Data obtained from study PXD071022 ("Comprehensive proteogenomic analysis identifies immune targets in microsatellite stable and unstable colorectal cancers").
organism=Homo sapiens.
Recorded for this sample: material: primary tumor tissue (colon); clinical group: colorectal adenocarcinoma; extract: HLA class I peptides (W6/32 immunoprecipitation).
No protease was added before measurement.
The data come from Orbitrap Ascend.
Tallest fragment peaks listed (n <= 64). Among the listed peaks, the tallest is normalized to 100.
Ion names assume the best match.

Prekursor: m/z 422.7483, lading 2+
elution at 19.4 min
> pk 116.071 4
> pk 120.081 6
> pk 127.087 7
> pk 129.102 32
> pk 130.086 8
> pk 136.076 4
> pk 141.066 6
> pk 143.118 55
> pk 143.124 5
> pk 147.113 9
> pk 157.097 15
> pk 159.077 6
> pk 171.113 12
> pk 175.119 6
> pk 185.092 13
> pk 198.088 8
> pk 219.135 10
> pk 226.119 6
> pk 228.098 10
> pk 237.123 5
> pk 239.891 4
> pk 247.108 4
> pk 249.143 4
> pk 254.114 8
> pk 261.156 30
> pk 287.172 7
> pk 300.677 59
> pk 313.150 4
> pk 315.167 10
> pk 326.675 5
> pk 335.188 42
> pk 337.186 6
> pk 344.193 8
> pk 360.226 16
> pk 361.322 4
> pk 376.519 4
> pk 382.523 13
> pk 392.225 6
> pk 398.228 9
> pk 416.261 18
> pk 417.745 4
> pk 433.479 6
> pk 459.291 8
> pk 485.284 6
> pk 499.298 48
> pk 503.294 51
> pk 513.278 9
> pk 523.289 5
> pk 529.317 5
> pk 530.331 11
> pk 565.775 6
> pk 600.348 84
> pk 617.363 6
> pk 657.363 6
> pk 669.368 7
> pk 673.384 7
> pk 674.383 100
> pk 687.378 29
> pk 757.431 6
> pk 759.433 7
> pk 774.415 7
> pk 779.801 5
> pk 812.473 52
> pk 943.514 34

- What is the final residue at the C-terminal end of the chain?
  K = lysine.

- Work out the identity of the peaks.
  147.113: y1 +K, 261.156: y2 +N, 360.226: y3 +V, 459.291: y4 +V, 530.331: y5 +A, 617.363: y6 +S, 674.383: y7 +G, 171.113: b2 +AV, 315.167: b4 +GS, 129.102: y1-H2O, 130.086: y1-NH3, 657.363: y7-NH3, 143.118: a2, 287.172: a4

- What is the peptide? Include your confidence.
  - AVGSAVVNK: 0.99

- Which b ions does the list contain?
  b2 and b4.